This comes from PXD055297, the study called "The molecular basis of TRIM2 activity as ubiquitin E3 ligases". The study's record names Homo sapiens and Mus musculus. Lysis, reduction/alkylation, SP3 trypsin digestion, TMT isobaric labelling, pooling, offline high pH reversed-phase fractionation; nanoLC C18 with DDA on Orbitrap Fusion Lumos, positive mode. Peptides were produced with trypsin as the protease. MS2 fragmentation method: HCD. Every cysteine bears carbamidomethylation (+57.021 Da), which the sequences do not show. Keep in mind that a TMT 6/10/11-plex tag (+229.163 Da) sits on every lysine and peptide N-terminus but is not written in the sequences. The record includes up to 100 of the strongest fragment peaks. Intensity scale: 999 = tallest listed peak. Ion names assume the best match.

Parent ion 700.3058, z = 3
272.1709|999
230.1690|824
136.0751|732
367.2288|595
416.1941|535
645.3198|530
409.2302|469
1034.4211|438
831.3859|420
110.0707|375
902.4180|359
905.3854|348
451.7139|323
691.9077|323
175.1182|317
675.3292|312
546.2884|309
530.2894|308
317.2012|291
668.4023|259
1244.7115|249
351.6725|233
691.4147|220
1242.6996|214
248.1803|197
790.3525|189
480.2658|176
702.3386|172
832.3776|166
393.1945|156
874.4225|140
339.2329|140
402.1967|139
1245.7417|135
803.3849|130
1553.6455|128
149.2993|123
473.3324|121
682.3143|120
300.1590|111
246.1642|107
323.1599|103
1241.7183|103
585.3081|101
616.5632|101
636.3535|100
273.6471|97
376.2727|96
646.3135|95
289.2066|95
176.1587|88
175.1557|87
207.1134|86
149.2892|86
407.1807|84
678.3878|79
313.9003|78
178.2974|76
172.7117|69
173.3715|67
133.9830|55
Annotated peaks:
m/z 175.1182: y1
m/z 272.1709: y2
m/z 409.2302: y3
m/z 546.2884: y4
m/z 273.6471: y4^2+
m/z 675.3292: y5
m/z 790.3525: y6
m/z 905.3854: y7
m/z 1034.4211: y8
m/z 367.2288: b1
m/z 530.2894: b2
m/z 645.3198: b3
m/z 323.1599: b3^2+
m/z 702.3386: b4
m/z 351.6725: b4^2+
m/z 831.3859: b5
m/z 416.1941: b5^2+
m/z 902.4180: b6
m/z 451.7139: b6^2+
m/z 339.2329: a1
m/z 803.3849: a5
m/z 874.4225: a6
m/z 110.0707: imm. H
m/z 136.0751: imm. Y
m/z 230.1690: intact tag
Sequences that fit:
  HYN(+0.98)GEAYEDDEHHPR (very strong, 99%)
Formula: C87[13C]4H124N25[15N]O32
Precursor error: -1.1 ppm
Matched intensity: 66%
Cleavages seen: 14 of 14
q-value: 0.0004
Observed mass: 2097.896 Da
Residues whose order the peaks leave open: none